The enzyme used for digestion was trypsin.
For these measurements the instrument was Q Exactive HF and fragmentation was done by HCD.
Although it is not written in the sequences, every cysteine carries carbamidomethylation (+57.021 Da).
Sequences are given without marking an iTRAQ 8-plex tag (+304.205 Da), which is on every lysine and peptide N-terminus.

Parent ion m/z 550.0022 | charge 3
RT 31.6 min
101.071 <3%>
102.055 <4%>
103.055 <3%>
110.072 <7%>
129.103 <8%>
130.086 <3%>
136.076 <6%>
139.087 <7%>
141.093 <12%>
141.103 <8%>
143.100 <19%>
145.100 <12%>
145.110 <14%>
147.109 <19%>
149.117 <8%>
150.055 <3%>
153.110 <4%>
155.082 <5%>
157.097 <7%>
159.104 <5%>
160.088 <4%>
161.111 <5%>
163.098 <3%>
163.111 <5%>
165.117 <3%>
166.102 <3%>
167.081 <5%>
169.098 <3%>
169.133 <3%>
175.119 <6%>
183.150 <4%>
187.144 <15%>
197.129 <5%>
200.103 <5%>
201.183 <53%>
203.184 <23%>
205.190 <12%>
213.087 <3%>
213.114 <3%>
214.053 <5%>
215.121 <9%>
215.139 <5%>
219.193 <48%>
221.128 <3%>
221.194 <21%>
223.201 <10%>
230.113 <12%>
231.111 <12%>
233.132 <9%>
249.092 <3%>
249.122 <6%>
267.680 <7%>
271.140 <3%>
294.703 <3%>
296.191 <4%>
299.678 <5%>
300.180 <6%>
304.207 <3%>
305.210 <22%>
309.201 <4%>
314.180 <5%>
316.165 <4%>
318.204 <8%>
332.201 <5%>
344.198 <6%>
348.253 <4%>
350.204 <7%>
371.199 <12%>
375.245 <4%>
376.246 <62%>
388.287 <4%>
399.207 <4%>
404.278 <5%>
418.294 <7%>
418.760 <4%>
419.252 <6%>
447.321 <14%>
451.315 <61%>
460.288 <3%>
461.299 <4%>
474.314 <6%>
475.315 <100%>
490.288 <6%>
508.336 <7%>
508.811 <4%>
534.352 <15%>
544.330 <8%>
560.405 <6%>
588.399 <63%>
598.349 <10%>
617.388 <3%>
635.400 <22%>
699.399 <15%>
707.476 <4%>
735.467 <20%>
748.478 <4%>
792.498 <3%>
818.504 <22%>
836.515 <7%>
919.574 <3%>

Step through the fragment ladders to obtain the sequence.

The precursor is at m/z 550.0022, its charge is 3+, and its neutral mass is 1646.985 Da.

y fragments, read from the C-terminus, starting with one water and one proton (19.018):
y1 451.315: +432.297 = K(+304.21)
y2 598.349: +147.034 = M(+15.99)
y3 699.399: +101.050 = T
Interval from the last y ion to the full peptide (MH+): 948.59 = a gap (residues unknown)

We read the b series from the N-terminus, starting from a proton (1.007):
b1 376.246: +375.239 = A with the terminal +304.21
b2 475.315: +99.069 = V
b3 588.399: +113.084 = L/I
b4 735.467: +147.068 = F
b5 836.515: +101.048 = T

Given the precursor mass, the b ion at 836.515 and the y ion at 699.399 break bonds that are 113.09 apart: L/I

The matched peptide reads AVIFTITM[Oxidation]K and has a calculated mass of 1646.989 Da. The ladders do not distinguish L from I.

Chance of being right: 0.99
Fragment assignments: 475.315 = b2, 588.399 = b3, 376.246 = b1, 451.315 = y1, 635.400 = y3-CH4SO, 818.504 = b5-H2O, 305.210 = tag ion, 735.467 = b4, 534.352 = y2-CH4SO, 699.399 = y3, 447.321 = a2, 598.349 = y2, 544.330 = precursor-NH3^3+, 318.204 = y3-CH4SO^2+, 836.515 = b5, 350.204 = y3^2+, 267.680 = y2-CH4SO^2+, 560.405 = a3, 299.678 = y2^2+, 348.253 = a1, 748.478 = y4-CH4SO, 707.476 = a4